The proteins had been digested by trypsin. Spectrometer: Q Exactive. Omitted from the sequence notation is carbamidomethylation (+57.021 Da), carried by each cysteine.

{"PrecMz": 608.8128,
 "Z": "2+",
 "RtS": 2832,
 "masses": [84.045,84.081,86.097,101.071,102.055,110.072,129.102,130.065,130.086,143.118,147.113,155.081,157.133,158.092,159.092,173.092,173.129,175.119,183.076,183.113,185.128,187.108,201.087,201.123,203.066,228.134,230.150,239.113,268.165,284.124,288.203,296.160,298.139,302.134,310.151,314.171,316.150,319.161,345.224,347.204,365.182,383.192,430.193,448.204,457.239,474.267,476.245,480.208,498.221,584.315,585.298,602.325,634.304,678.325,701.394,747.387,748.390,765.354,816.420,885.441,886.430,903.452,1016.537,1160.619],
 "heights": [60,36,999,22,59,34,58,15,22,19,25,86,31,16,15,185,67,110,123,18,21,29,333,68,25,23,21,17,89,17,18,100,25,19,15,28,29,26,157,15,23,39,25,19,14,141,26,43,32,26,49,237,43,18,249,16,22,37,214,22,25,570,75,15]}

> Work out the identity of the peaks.
mz,ion
84.045,immonium E-H2O
86.097,immonium L/I
101.071,immonium Q
102.055,a1+
157.133,internal-AI-CO
158.092,y1-NH3+
173.092,a2+
173.129,internal-IS-CO
175.119,y1+
183.076,b2-H2O+
183.113,internal-IS-H2O
185.128,internal-AI
201.087,b2+
201.123,internal-IS
203.066,internal-SD
228.134,internal-VQ
284.124,internal-SDV-H2O
288.203,y2+
296.160,b3-H2O+
298.139,internal-ISD-H2O
302.134,internal-SDV
314.171,b3+
316.150,internal-ISD
345.224,y3+
383.192,b4-H2O+
430.193,internal-SDVQ
457.239,y4-NH3+
474.267,y4+
498.221,b5-H2O+
584.315,y5-H2O+
585.298,y5-NH3+
602.325,y5+
701.394,y6+
816.420,y7+
885.441,y8-H2O+
886.430,y8-NH3+
903.452,y8+
1016.537,y9+

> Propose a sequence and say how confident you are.
* EAISDVQEGIR 0.99
Probable second peptide in the scan: IGNM(ox)TKPTTIISVEGDK, charge 3, m/z 607.32; its peaks: y1+ 147.113, y3+ 319.161, y4+ 448.204, y6+ 634.304, y7+ 747.387